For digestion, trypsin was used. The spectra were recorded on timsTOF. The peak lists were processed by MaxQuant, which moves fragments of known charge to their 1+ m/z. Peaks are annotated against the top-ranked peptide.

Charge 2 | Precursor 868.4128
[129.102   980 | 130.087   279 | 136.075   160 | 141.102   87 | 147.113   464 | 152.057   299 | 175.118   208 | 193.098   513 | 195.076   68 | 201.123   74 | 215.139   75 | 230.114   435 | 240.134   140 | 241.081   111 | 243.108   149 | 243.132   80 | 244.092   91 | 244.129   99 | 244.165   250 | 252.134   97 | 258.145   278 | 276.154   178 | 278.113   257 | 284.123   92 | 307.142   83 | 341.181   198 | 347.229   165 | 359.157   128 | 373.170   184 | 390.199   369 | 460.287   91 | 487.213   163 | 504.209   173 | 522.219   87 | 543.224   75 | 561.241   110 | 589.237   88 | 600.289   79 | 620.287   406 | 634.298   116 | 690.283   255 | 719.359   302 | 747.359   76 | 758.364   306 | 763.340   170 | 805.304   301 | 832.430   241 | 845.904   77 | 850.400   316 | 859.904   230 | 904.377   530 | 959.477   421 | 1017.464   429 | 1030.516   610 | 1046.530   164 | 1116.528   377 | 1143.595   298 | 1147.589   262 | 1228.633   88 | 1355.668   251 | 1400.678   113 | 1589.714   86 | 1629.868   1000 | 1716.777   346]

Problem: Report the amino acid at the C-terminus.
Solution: K, that is, lysine.

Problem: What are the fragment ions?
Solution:
  147.113 y1 +K
  276.154 y2 +E
  390.199 y3 +N
  620.287 y5 +TE
  719.359 y6 +V
  832.430 y7 +I
  1046.530 y9 +DV
  1147.589 y10 +T
  758.364 y14²⁺
  278.113 b2 +(cam)-YG
  589.237 b5 +SSH
  690.283 b6 +T
  805.304 b7 +D
  904.377 b8 +V
  1017.464 b9 +I
  1116.528 b10 +V
  1589.714 b14
  129.102 y1-H2O
  130.087 y1-NH3
  258.145 y2-H2O
  373.170 y3-NH3
  600.289 b11-H2O²⁺
  193.098 a1
  561.241 a5
  859.904 prec-NH3²⁺
  201.123 internal VT
  244.092 internal EN
  136.075 imm Y

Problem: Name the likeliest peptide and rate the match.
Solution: (cam)-YGSSHTDVIVTENEK
Estimated confidence: strong, 85%

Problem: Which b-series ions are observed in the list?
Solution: b2, b5, b6, b7, b8, b9, b10 and b14.

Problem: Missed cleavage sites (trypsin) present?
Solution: No site was missed.

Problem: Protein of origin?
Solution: Delta-1-pyrroline-5-carboxylate synthase (Aldh18a1, Q9Z110), residues 691 to 705.

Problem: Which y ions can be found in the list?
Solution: y1, y2, y3, y5, y6, y7, y9, y10 and y14.